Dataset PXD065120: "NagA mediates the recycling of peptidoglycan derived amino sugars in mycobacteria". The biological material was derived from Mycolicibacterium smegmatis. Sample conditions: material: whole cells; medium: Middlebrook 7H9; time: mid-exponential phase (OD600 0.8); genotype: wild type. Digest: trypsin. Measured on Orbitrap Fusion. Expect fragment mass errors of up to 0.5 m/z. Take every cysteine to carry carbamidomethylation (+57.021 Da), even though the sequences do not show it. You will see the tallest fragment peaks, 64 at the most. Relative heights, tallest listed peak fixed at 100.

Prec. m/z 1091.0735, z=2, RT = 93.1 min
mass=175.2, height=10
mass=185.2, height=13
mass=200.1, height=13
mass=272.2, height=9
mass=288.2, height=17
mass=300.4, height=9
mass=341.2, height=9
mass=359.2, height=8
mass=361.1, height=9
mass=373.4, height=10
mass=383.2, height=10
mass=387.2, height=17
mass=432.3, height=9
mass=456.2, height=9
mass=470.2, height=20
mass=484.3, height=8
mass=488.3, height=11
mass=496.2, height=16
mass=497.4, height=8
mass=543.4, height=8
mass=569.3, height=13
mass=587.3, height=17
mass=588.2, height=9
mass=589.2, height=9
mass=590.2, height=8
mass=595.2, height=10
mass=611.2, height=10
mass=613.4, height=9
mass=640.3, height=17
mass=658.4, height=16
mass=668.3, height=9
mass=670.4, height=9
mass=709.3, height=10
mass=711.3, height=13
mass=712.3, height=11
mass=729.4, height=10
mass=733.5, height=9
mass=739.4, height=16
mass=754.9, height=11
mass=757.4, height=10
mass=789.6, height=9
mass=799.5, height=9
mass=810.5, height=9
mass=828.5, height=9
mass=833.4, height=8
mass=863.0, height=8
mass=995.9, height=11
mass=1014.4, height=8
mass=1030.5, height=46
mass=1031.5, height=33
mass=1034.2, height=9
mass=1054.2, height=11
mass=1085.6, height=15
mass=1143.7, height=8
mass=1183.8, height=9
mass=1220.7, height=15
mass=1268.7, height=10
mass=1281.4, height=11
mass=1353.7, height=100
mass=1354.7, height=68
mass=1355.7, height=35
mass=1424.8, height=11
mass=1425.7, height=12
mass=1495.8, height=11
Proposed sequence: TADVTVVAAPLLPSAADVEADR (98%)
PTMs: none
Calculated monoisotopic mass: 2180.1325 Da
Error: -0.0 ppm
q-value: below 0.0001
Protein's organism: Mycolicibacterium smegmatis
Measured neutral mass: 2180.132 Da
Assignments:
mass=175.2, height=10 = y1
mass=185.2, height=13 = ?
mass=200.1, height=13 = ?
mass=272.2, height=9 = y2-18
mass=288.2, height=17 = b3
mass=300.4, height=9 = ?
mass=341.2, height=9 = ?
mass=359.2, height=8 = a4
mass=361.1, height=9 = y3
mass=373.4, height=10 = ?
mass=383.2, height=10 = ?
mass=387.2, height=17 = b4
mass=432.3, height=9 = ?
mass=456.2, height=9 = ?
mass=470.2, height=20 = b5-18
mass=484.3, height=8 = ?
mass=488.3, height=11 = b5
mass=496.2, height=16 = ?
mass=497.4, height=8 = ?
mass=543.4, height=8 = ?
mass=569.3, height=13 = b6-18
mass=587.3, height=17 = b6
mass=588.2, height=9 = ?
mass=589.2, height=9 = ?
mass=590.2, height=8 = ?
mass=595.2, height=10 = ?
mass=611.2, height=10 = ?
mass=613.4, height=9 = ?
mass=640.3, height=17 = ?
mass=658.4, height=16 = a7
mass=668.3, height=9 = ?
mass=670.4, height=9 = ?
mass=709.3, height=10 = ?
mass=711.3, height=13 = ?
mass=712.3, height=11 = ?
mass=729.4, height=10 = a8
mass=733.5, height=9 = ?
mass=739.4, height=16 = b8-18
mass=754.9, height=11 = ?
mass=757.4, height=10 = b8
mass=789.6, height=9 = ?
mass=799.5, height=9 = ?
mass=810.5, height=9 = b9-18
mass=828.5, height=9 = b9
mass=833.4, height=8 = ?
mass=863.0, height=8 = ?
mass=995.9, height=11 = ?
mass=1014.4, height=8 = ?
mass=1030.5, height=46 = y10
mass=1031.5, height=33 = y10 M+1
mass=1034.2, height=9 = ?
mass=1054.2, height=11 = ?
mass=1085.6, height=15 = ?
mass=1143.7, height=8 = y11
mass=1183.8, height=9 = ?
mass=1220.7, height=15 = ?
mass=1268.7, height=10 = ?
mass=1281.4, height=11 = ?
mass=1353.7, height=100 = y13
mass=1354.7, height=68 = y13 M+1
mass=1355.7, height=35 = ?
mass=1424.8, height=11 = y14
mass=1425.7, height=12 = y14 M+1
mass=1495.8, height=11 = y15